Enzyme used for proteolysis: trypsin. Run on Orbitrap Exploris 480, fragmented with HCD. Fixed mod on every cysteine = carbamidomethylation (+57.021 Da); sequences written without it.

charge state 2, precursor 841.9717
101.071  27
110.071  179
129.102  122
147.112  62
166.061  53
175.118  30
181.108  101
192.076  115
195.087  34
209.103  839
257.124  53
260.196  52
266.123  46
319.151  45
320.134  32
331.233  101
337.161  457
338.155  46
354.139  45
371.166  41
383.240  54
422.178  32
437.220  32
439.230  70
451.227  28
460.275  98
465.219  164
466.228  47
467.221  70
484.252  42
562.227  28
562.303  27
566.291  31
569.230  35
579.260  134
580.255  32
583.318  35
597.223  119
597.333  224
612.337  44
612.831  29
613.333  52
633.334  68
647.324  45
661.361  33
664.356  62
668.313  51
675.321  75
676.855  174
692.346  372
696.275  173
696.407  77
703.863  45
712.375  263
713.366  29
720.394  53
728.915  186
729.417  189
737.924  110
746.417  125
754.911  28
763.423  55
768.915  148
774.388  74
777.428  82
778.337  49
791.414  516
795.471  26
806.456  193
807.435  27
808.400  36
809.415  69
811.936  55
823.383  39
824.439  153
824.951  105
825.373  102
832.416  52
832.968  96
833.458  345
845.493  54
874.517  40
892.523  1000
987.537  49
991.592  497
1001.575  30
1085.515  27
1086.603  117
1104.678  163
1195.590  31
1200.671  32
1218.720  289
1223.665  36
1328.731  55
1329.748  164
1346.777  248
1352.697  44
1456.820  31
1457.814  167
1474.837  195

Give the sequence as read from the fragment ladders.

In neutral form, the 2+ precursor at m/z 841.9717 has a mass of 1681.929 Da.

From the C-terminus, the y series, with water plus one proton (19.018) as its origin:
y1 147.112: +128.094 = K
y2 260.196: +113.084 = L/I
y3 331.233: +71.037 = A
y4 460.275: +129.042 = E
y5 597.333: +137.058 = H
y6 696.407: +99.074 = V
y7 795.471: +99.064 = V
y8 892.523: +97.052 = P
y9 991.592: +99.069 = V
y10 1104.678: +113.086 = L/I
y11 1218.720: +114.042 = N
y12 1346.777: +128.057 = Q
y13 1474.837: +128.060 = Q
What is left from the last y ion to MH+: 208.10 = a gap that may be A + H (this step gives no order)

b ions read from the N-terminal end; the starting point is a proton (1.007):
b2 209.103: +208.096 = a gap that may be A + H (this step gives no order)
b3 337.161: +128.058 = Q
b4 465.219: +128.058 = Q
b5 579.260: +114.041 = N
b6 692.346: +113.086 = L/I
b7 791.414: +99.068 = V
b9 987.537: +196.123 = a gap that may be P + V (this step gives no order)
b10 1086.603: +99.066 = V
b11 1223.665: +137.062 = H
b12 1352.697: +129.032 = E
From the final b ion to the whole peptide (MH+ minus water): 312.23 = a gap, not read here

These steps get as far as (208.096 Da)QQNLVPVVHEALK, leaving the gaps open. L = Leu or Ile.

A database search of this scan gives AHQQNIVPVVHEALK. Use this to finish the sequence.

AH weighs 208.096, for the gap of 208.096.
The whole peptide comes to 1681.926 Da, against 1681.929 measured.

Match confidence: 0.99
Marked peaks: 101.071 [imm Q] | 110.071 [imm H] | 129.102 [y1-H2O] | 147.112 [y1] | 181.108 [a2] | 209.103 [b2] | 257.124 [internal-QQ] | 260.196 [y2] | 266.123 [internal-HQ] | 319.151 [b3-H2O] | 320.134 [b3-NH3] | 331.233 [y3] | 337.161 [b3] | 371.166 [internal-QQN] | 451.227 [internal-HEAL] | 460.275 [y4] | 465.219 [b4] | 484.252 [internal-QQNI] | 579.260 [b5] | 597.333 [y5] | 612.337 [b11++] | 633.334 [internal-PVVHEA] | 664.356 [a6] | 675.321 [b6-NH3] | 676.855 [b12++] | 692.346 [b6] | 696.407 [y6] | 703.863 [b13-NH3++] | 712.375 [b13++] | 728.915 [y13-H2O++] | 729.417 [y13-H2O++ iso1] | 737.924 [y13++] | 763.423 [a7] | 768.915 [b14++] | 774.388 [b7-NH3] | 791.414 [b7] | 795.471 [y7] | 806.456 [y14++] | 832.968 [p-H2O++] | 833.458 [p-NH3++] | 874.517 [y8-H2O] | 892.523 [y8] | 987.537 [b9] | 991.592 [y9] | 1086.603 [b10] | 1104.678 [y10] | 1218.720 [y11] | 1223.665 [b11] | 1329.748 [y12-NH3] | 1346.777 [y12] | 1352.697 [b12] | 1456.820 [y13-H2O] | 1457.814 [y13-NH3] | 1474.837 [y13]